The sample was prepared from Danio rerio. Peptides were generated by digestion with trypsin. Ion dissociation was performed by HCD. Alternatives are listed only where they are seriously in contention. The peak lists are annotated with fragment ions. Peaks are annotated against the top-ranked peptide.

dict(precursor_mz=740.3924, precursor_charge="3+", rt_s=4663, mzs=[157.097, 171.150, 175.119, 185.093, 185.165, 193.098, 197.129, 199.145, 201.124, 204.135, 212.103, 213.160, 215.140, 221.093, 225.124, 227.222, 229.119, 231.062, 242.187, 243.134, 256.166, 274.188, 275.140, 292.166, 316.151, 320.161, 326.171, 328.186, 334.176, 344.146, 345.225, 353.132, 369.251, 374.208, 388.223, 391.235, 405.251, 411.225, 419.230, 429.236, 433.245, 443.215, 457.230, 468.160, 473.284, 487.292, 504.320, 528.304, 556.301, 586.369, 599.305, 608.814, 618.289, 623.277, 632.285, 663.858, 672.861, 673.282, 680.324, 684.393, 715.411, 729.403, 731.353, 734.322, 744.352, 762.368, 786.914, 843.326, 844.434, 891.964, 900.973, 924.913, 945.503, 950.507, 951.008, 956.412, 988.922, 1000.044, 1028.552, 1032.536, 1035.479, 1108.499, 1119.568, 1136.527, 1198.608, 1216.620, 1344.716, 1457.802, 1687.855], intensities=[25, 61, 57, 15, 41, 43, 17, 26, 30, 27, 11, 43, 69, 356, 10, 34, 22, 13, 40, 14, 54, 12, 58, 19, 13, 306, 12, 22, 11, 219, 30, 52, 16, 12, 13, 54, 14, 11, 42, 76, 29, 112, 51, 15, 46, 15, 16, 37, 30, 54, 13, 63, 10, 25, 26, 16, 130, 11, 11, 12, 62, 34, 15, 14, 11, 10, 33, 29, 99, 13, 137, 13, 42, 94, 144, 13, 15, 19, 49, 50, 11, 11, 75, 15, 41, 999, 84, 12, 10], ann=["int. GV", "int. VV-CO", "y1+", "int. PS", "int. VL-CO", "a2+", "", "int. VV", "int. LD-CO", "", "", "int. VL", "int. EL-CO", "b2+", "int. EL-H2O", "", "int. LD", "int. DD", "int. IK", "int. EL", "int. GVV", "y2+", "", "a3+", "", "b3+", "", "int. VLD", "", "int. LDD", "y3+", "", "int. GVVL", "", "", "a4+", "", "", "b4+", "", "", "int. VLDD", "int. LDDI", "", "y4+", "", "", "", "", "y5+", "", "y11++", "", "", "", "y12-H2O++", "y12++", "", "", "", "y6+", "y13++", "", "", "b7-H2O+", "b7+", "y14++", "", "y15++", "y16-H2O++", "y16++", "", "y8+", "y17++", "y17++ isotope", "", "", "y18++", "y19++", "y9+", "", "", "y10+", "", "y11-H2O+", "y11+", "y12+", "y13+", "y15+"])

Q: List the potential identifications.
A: YGVVLDDIKPSSTEELQAVR (99%)

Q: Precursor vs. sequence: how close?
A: Theoretical m/z 740.3900; mass error +3.3 ppm.

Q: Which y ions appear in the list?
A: y1, y2, y3, y4, y5, y6, y8, y9, y10, y11, y12, y13, y14, y15, y16, y17, y18 and y19.

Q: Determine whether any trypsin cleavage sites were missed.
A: No site was missed.

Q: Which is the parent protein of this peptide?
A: Coatomer subunit epsilon (cope, Q5U3E8), residues 58 to 77.